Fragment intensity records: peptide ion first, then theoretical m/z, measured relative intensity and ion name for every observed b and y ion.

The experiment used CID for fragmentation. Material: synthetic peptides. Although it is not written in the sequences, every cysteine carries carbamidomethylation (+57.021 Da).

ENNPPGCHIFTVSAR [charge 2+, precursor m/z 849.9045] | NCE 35
244.093 3 b2+
246.156 1 y2+
333.188 45 y3+
358.136 8 b3+
397.232 1 y7++
432.257 15 y4+
453.680 2 b8++
455.188 2 b4+
465.761 6 y8++
510.222 5 b9++
533.304 51 y5+
552.241 4 b5+
574.287 16 y10++
583.756 4 b10++
609.263 1 b6+
622.814 50 y11++
671.340 999 y12++
680.373 107 y6+
728.362 119 y13++
762.849 2 b14++
769.293 23 b7+
785.383 47 y14++
793.457 53 y7+
906.352 20 b8+
930.516 69 y8+
1019.436 43 b9+
1090.546 31 y9+
1147.568 30 y10+
1166.505 21 b10+
1244.620 153 y11+
1341.673 79 y12+
1366.621 58 b12+
1524.690 15 b14+

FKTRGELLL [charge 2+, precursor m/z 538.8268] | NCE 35
245.186 31 y2+
267.163 1 b4++
276.171 25 b2+
295.674 1 b5++
350.721 1 y6++
358.270 6 y3+
360.195 6 b6++
377.218 2 b3+
416.737 67 b7++
465.293 31 y8++
473.279 999 b8++
533.319 8 b4+
590.341 2 b5+
700.435 6 y6+
719.383 40 b6+
801.483 100 y7+
832.468 90 b7+
929.578 3 y8+
945.552 35 b8+

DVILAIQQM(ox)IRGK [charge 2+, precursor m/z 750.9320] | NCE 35
215.103 111 b2+
328.187 492 b3+
360.235 261 y3+
374.710 10 y6++
438.740 14 y7++
441.271 326 b4+
473.319 244 y4+
495.282 98 y8++
512.308 787 b5+
530.800 200 y9++
587.342 563 y10++
620.355 391 y5+
625.392 298 b6+
643.884 516 y11++
649.368 31 b11++
677.879 25 b12++
693.419 289 y12++
753.451 12 b7+
876.472 999 y7+
881.509 71 b8+
989.556 831 y8+
1028.544 141 b9+
1060.593 851 y9+
1141.629 76 b10+
1173.677 324 y10+
1286.761 31 y11+
1297.730 140 b11+
1354.751 52 b12+

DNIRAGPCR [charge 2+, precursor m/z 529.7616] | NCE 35
175.119 25 y1+
230.077 31 b2+
245.116 2 y4++
250.135 1 b4++
314.164 5 b6++
335.150 4 y2+
343.161 13 b3+
358.685 9 y6++
415.227 49 y7++
432.202 19 y3+
472.248 999 y8++
489.224 68 y4+
499.262 70 b4+
560.261 84 y5+
570.299 19 b5+
627.321 24 b6+
716.362 3 y6+
724.374 5 b7+
829.446 2 y7+
884.404 40 b8+

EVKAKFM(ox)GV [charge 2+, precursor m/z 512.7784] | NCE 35
175.108 9 y2+
229.118 40 b2+
322.143 40 y3+
352.211 2 b6++
357.213 25 b3+
398.723 463 y7++
425.728 32 b7++
428.250 40 b4+
448.257 999 y8++
454.239 351 b8++
469.212 74 y4+
556.345 18 b5+
597.307 122 y5+
668.344 340 y6+
703.414 15 b6+
796.439 163 y7+
850.449 2 b7+
895.507 7 y8+
907.471 6 b8+

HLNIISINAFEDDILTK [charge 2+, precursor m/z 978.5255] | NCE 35
361.245 93 y3+
365.193 133 b3+
453.264 3 b8++
474.329 183 y4+
478.277 438 b4+
526.269 17 y9++
562.317 6 b10++
583.290 7 y10++
589.356 199 y5+
591.361 519 b5+
626.838 11 b11++
639.832 9 y11++
678.393 158 b6+
683.348 3 y12++
684.351 21 b12++
704.383 134 y6+
741.865 10 b13++
791.477 285 b7+
796.432 2 y14++
798.407 39 b14++
833.425 138 y7+
853.454 21 y15++
854.949 39 b15++
905.473 235 b16++
905.520 235 b8+
909.996 65 y16++
1051.531 264 y9+
1123.626 123 b10+
1165.573 752 y10+
1252.668 112 b11+
1278.658 290 y11+
1365.690 999 y12+
1367.695 441 b12+
1478.774 645 y13+
1482.722 222 b13+
1591.858 198 y14+
1595.806 133 b14+
1705.901 504 y15+
1708.891 114 b15+
1809.938 36 b16+
1818.985 26 y16+

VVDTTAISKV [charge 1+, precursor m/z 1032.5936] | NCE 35
314.171 11 b3+
333.213 62 y3+
415.219 43 b4+
446.297 187 y4+
516.266 65 b5+
517.334 232 y5+
587.304 843 b6+
618.382 123 y6+
700.388 999 b7+
719.430 745 y7+
787.420 448 b8+
834.457 336 y8+
915.515 309 b9+
933.525 390 y9+

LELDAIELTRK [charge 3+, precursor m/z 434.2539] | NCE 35
147.113 5 y1+
152.111 12 y2++
243.134 234 b2+
259.176 18 y4++
303.214 1 y2+
323.698 8 y5++
356.218 14 b3+
380.240 3 y6++
404.262 16 y3+
415.758 57 y7++
471.245 6 b4+
473.272 91 y8++
517.346 23 y4+
529.814 999 y9++
542.282 16 b5+
577.824 1 b10++
594.335 428 y10++
646.388 18 y5+
655.366 8 b6+
759.472 1 y6+
784.409 6 b7+
830.509 2 y7+
897.493 1 b8+
945.536 1 y8+

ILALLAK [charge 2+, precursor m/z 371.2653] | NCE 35
147.113 4 y1+
218.150 10 y2+
227.175 316 b2+
258.181 1 y5++
298.213 27 b3+
314.723 3 y6++
331.234 18 y3+
411.297 9 b4+
444.318 40 y4+
515.355 999 y5+
524.381 6 b5+
595.418 6 b6+
628.439 138 y6+

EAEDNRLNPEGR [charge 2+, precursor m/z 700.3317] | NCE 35
201.087 1 b2+
232.140 164 y2+
330.130 3 b3+
343.185 1 y6++
358.154 2 b6++
361.183 4 y3+
414.696 2 b7++
421.236 14 y7++
445.157 5 b4+
458.236 152 y4+
471.717 1 b8++
478.257 999 y8++
520.244 2 b9++
535.771 135 y9++
559.199 3 b5+
572.279 80 y5+
600.292 26 y10++
613.276 10 b11++
635.810 289 y11++
685.363 108 y6+
715.301 24 b6+
828.385 20 b7+
841.464 3 y7+
942.428 114 b8+
955.507 1 y8+
1039.480 15 b9+
1070.534 1 y9+
1168.523 184 b10+
1199.576 1 y10+
1225.544 31 b11+
1270.613 1 y11+

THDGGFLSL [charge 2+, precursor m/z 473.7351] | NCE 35
219.134 605 y2+
239.114 14 b2+
332.218 86 y3+
354.141 5 b3+
364.672 38 b7++
408.188 477 b8++
411.162 4 b4+
468.184 10 b5+
479.286 2 y4+
536.308 1 y5+
593.329 3 y6+
615.252 135 b6+
708.356 10 y7+
728.336 999 b7+
815.368 507 b8+

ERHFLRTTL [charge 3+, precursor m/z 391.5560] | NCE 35
132.102 179 y1+
212.109 193 b3++
233.150 184 y2+
245.653 1 y4++
285.643 354 b4++
286.151 354 b2+
302.195 33 y5++
334.197 91 y3+
342.185 547 b5++
375.729 999 y6++
420.235 112 b6++
423.210 818 b3+
444.259 144 y7++
470.759 57 b7++
490.298 943 y4+
521.283 985 b8++
522.309 94 y8++
570.278 113 b4+
603.382 655 y5+
683.362 9 b5+
750.451 199 y6+
839.464 1 b6+
887.510 1 y7+